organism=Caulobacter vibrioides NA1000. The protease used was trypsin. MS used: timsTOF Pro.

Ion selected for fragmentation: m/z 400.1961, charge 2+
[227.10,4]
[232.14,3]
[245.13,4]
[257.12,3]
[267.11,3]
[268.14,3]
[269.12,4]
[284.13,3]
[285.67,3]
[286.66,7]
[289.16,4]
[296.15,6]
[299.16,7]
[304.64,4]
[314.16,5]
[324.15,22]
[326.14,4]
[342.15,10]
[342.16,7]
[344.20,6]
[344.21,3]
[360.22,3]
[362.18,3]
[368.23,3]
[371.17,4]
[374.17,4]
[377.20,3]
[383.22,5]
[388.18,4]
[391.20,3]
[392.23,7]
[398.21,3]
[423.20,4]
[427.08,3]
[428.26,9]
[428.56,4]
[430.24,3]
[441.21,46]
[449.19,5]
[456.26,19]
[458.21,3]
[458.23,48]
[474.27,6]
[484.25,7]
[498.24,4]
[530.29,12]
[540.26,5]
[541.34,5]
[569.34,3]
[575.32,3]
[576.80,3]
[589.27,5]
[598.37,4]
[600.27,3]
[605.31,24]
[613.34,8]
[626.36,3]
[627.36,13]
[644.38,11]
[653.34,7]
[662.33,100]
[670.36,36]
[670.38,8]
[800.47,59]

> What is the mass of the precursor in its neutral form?
Take the m/z, subtract 1.00728, multiply what remains by 2, and you get 798.378 Da.

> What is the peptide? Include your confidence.
HGFPEGR
Confidence in the match: good, 90%
Could also be: none

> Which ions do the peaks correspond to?
int(PE) = 227.10 | y2 = 232.14 | int(FP) = 245.13 | a3 = 314.16 | b3-H2O = 324.15 | b3 = 342.15 | int(FPE) = 374.17 | prec-H2O^2 = 391.20 | y4-NH3 = 441.21 | y4 = 458.23 | y5 = 605.31 | y6 = 662.33

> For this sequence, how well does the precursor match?
theoretical_mz=400.1959; error=+0.5 ppm.

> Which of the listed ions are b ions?
b3.